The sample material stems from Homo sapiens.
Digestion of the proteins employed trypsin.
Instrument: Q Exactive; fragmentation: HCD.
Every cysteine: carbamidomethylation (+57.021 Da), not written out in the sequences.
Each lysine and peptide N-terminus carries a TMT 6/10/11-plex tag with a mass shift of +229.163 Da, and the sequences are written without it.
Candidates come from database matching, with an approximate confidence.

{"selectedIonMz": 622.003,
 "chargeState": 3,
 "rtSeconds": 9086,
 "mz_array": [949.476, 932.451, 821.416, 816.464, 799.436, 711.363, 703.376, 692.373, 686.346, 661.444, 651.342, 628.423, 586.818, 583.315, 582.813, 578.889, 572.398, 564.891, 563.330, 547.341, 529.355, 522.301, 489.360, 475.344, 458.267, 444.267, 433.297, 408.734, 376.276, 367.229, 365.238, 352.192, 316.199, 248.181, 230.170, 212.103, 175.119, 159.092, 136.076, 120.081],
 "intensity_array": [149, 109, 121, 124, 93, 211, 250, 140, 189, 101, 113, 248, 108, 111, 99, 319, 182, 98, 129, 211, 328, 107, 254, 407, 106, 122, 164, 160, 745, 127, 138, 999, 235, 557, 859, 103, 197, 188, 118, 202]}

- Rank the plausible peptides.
  RAMDLVQEEFLQR
Match probability: 99%

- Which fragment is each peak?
  immonium F: 120.081
y1+: 175.119
cleaved tag: 230.170
b4++: 352.192
b5++: 408.734
b6++: 458.267
b7++: 522.301
y4+: 563.330
b8++: 586.818
b9++: 651.342
b4-NH3+: 686.346
y5+: 692.373
b4+: 703.376
b5-NH3+: 799.436
b5+: 816.464
y6+: 821.416
y7-NH3+: 932.451
y7+: 949.476

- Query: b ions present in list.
  b4, b5, b6, b7, b8 and b9.